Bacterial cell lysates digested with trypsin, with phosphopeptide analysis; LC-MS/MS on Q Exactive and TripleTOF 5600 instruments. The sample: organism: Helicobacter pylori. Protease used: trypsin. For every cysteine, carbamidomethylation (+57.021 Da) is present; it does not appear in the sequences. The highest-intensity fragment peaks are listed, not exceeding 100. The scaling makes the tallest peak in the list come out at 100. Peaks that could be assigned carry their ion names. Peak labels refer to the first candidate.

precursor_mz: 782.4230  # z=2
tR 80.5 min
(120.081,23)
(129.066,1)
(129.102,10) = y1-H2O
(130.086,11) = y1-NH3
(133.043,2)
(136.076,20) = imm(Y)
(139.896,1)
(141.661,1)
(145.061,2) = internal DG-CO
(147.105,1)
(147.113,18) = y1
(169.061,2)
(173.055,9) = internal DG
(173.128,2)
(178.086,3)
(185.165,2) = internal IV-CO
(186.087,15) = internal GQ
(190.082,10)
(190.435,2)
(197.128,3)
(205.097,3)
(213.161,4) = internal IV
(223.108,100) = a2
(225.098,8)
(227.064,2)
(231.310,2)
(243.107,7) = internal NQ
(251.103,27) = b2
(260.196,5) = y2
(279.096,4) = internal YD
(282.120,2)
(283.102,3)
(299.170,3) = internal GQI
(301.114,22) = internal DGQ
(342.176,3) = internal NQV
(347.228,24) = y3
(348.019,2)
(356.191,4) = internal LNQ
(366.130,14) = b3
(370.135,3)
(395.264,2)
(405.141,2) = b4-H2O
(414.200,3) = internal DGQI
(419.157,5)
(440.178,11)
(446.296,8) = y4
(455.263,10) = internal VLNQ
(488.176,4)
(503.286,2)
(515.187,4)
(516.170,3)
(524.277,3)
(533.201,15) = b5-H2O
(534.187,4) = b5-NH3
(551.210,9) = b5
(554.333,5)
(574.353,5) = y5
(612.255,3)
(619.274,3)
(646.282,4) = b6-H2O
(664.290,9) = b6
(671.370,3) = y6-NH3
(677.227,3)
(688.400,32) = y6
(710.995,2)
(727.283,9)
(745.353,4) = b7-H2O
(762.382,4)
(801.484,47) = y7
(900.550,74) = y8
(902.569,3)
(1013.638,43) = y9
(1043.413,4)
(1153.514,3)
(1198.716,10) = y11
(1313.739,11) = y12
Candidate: SYDGQIVLNQVSLK, 99%
Modified residues: none
Chemical formula: C69H114N18O23
Monoisotopic mass: 1562.8304 Da
Mass error: +0.7 ppm
Cleavages seen: 11 of 13
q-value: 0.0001